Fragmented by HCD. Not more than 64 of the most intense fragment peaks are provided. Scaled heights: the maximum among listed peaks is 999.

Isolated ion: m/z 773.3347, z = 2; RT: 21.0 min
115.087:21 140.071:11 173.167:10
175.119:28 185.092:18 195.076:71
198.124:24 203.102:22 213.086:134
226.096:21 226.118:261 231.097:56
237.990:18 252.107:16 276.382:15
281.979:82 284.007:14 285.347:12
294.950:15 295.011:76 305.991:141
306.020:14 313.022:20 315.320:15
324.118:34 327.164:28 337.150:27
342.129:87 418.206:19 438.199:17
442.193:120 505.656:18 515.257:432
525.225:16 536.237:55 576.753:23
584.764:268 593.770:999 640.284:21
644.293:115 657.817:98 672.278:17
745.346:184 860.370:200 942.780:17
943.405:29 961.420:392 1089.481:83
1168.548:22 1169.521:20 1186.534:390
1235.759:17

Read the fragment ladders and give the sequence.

Neutral precursor mass: 1544.655 Da, from m/z 773.3347 at charge 2+.

Series: y; read from: C-terminus; start: water plus a proton (19.018):
y1 175.119: +156.101 = R
y3 418.206: +243.087 = a gap consistent with D + Q, or E + N, or G + W
y4 515.257: +97.051 = P
y5 644.293: +129.036 = E
y6 745.346: +101.053 = T
y7 860.370: +115.024 = D
y8 961.420: +101.050 = T
y9 1089.481: +128.061 = Q
y10 1186.534: +97.053 = P
End of the y ladder to MH+: 359.13 = a gap that this step does not resolve

Reading, N- to C-terminus: [gap 359.13]PQTDTEP[gap 243.087]R (unresolved stretches are given as masses).

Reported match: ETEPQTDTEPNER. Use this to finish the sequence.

ETE accounts for the 359.13 gap (calc. 359.133).
NE accounts for the 243.087 gap (calc. 243.086).
The whole peptide comes to 1544.659 Da, against 1544.655 measured.

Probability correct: 0.99
Fragment matches: [(175.119, "y(1)+"), (418.206, "y(3)+"), (515.257, "y(4)+"), (644.293, "y(5)+"), (745.346, "y(6)+"), (860.370, "y(7)+"), (961.420, "y(8)+"), (1089.481, "y(9)+"), (1186.534, "y(10)+"), (593.770, "y(10)++"), (231.097, "b(2)+"), (943.405, "y(8)-H2O+"), (536.237, "y(9)-H2O++"), (584.764, "y(10)-H2O++"), (213.086, "b(2)-H2O+"), (342.129, "b(3)-H2O+"), (203.102, "a(2)+"), (198.124, "internal PQ-CO"), (226.118, "internal PQ"), (327.164, "internal PQT"), (442.193, "internal PQTD"), (672.278, "internal PQTDTE")]